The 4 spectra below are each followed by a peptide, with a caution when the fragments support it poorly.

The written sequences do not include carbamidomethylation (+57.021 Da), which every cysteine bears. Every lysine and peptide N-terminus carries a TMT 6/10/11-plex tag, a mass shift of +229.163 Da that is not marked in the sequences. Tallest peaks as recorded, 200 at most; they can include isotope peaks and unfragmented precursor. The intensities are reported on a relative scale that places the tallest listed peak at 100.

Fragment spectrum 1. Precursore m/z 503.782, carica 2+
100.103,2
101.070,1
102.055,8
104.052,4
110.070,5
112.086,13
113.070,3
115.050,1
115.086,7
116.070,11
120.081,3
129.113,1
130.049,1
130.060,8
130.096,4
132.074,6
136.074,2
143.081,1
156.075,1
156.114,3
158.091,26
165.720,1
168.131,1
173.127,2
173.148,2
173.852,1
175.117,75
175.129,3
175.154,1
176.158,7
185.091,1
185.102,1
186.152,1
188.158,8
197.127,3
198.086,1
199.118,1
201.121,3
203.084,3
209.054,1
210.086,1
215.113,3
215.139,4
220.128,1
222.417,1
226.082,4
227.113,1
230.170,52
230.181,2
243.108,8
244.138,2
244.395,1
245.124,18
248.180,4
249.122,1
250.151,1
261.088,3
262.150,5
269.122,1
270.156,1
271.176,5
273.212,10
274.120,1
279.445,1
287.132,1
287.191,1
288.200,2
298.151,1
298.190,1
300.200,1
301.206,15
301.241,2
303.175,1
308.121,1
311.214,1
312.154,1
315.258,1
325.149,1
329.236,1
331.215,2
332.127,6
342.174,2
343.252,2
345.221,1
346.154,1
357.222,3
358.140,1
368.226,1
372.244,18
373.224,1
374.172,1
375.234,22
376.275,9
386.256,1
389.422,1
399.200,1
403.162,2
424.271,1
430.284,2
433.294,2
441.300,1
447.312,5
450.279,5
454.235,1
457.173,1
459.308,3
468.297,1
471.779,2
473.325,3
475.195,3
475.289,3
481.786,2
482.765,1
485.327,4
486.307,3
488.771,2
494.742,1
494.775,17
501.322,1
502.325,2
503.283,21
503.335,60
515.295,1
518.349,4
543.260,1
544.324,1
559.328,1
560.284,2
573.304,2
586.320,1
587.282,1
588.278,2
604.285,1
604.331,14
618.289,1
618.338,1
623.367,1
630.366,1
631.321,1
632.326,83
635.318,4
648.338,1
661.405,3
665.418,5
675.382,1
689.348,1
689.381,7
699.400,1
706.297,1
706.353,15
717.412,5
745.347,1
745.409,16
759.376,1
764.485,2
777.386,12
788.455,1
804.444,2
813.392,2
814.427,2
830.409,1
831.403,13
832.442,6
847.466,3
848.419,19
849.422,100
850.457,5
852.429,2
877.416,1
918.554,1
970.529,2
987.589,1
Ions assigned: no ion series assigned
Likeliest peptide: not identified
Measured neutral mass: 1005.549 Da

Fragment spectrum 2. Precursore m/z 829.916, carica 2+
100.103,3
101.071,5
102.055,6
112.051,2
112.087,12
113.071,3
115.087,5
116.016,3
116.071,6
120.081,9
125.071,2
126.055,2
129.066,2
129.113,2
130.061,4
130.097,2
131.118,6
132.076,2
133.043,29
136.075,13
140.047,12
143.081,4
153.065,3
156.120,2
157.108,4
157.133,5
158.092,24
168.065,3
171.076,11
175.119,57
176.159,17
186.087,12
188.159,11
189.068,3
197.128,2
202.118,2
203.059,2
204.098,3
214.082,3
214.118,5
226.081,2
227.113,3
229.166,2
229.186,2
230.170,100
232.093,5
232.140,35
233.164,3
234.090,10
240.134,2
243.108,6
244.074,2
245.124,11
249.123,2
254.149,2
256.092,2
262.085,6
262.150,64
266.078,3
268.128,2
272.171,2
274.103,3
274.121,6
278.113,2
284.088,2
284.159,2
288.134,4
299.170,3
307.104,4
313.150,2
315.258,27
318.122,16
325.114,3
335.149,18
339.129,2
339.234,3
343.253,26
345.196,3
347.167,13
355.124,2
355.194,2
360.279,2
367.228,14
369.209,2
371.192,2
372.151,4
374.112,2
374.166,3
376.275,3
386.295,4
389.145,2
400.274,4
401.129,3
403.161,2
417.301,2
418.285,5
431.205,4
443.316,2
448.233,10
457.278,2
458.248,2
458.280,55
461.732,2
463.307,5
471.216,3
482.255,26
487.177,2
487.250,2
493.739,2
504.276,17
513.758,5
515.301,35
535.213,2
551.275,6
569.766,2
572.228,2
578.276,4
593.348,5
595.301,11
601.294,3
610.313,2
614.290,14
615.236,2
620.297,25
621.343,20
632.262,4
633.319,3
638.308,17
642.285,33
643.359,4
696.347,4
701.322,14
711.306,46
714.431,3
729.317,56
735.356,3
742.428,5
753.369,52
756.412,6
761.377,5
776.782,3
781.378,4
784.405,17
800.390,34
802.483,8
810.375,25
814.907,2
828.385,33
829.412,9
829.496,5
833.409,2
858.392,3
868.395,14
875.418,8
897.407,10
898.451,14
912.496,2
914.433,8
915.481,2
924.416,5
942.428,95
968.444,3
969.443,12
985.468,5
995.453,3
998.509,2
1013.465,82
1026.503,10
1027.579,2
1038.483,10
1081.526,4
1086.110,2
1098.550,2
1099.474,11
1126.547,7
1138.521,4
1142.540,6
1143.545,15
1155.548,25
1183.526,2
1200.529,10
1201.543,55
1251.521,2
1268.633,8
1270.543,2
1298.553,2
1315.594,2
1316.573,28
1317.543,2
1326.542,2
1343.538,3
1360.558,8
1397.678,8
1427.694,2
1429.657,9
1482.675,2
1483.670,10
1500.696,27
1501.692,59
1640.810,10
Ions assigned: no ion series assigned
Likeliest peptide: none found
Measured neutral mass: 1657.817 Da

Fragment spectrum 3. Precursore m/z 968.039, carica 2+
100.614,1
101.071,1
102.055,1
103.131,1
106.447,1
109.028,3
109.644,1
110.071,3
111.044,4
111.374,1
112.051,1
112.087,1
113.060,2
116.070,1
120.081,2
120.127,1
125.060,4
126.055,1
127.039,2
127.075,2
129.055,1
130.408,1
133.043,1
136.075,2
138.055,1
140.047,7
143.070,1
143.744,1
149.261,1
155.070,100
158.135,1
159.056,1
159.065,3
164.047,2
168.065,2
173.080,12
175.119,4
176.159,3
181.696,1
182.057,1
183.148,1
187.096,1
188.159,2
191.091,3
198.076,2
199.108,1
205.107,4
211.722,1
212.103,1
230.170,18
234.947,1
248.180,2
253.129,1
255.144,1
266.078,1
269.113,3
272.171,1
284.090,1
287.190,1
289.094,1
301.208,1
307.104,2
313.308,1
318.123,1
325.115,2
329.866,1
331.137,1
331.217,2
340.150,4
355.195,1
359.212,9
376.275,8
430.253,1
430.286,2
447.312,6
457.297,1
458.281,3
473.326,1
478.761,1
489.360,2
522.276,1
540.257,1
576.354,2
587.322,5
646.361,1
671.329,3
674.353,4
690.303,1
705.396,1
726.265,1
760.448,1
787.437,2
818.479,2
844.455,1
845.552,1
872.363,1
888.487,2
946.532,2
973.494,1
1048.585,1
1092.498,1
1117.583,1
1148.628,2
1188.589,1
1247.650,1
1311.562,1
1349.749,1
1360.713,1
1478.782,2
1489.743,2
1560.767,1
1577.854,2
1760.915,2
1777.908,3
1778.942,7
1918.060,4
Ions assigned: no ion series assigned
Likeliest peptide: unknown
Measured neutral mass: 1934.063 Da

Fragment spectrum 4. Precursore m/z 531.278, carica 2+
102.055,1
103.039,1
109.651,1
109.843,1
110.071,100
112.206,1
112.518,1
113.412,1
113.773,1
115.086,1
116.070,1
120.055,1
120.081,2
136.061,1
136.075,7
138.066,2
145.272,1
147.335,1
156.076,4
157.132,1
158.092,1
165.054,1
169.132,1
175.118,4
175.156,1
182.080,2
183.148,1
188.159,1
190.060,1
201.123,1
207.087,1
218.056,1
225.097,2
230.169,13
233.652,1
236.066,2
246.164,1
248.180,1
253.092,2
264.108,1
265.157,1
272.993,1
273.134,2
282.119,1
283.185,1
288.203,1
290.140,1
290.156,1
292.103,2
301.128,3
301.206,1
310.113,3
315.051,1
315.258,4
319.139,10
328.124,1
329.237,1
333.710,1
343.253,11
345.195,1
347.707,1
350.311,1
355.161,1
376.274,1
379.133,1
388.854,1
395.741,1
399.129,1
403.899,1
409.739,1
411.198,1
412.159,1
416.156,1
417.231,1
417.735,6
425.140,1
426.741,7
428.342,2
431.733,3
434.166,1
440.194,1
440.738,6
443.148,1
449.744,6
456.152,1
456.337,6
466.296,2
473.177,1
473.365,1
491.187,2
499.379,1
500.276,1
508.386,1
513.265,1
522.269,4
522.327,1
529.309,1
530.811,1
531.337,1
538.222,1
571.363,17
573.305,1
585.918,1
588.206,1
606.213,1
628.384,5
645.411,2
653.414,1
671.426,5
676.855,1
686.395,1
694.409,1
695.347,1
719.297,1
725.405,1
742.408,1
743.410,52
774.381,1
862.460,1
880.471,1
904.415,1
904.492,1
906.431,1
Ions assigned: no ion series assigned
Likeliest peptide: no reliable match
Measured neutral mass: 1060.541 Da

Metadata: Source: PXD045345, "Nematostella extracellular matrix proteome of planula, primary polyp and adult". Species: Nematostella vectensis. The study defines the extracellular matrix proteome (matrisome) of the sea anemone Nematostella vectensis and how it changes across life stages. Decellularized mesoglea from planula larvae (3 dpf), primary polyps (10 dpf) and adults was analysed in biological triplicates by TMT9plex quantitative proteomics with high pH fractionation. Peptides were produced with trypsin as the protease. The mass spectrometer was Q Exactive.